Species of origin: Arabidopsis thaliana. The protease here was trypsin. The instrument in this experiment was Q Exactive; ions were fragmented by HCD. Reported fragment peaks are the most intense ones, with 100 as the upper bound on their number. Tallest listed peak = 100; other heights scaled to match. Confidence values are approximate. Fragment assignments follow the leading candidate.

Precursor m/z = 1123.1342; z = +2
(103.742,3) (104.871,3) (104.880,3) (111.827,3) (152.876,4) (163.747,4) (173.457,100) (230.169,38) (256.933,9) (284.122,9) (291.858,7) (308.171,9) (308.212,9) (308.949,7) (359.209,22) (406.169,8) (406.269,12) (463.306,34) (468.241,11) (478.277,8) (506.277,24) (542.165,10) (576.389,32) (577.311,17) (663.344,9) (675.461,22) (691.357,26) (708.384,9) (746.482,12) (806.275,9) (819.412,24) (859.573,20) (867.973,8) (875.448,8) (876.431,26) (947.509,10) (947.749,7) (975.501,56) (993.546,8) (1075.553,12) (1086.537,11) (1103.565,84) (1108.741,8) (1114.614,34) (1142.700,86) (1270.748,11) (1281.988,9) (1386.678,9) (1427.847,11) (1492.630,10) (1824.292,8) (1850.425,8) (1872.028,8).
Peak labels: intact tag (230.169), int. PGE (284.122), b1 (359.209), y2 (463.306), int. PGELA (468.241), a2 (478.277), b2 (506.277), y3 (576.389), b3 (577.311), y4 (675.461), b4 (691.357), y5 (746.482), b5 (819.412), y6 (859.573), b6 (876.431), a7 (947.509), b7 (975.501), b8-NH3 (1086.537), b8 (1103.565), precursor-NH3 2+ (1114.614), y9 (1142.700), y10 (1270.748), b11 (1386.678)
Possible identities:
- (tmt)-EFANQGVQPGELAVISK(tmt), probability 0.99
Mods: a TMT 6/10/11-plex tag on the N-terminus and a TMT 6/10/11-plex tag on K17 | Chemical formula: C95[13C]8H167N23[15N]2O30 | Monoisotopic mass: 2244.2520 Da | Error: +0.8 ppm | Share of listed intensity explained: 66% | Cleavages seen: 13 of 16 | Precursor neutral mass: 2244.254 Da | Order not shown by the fragments: P9-E11, S16-K17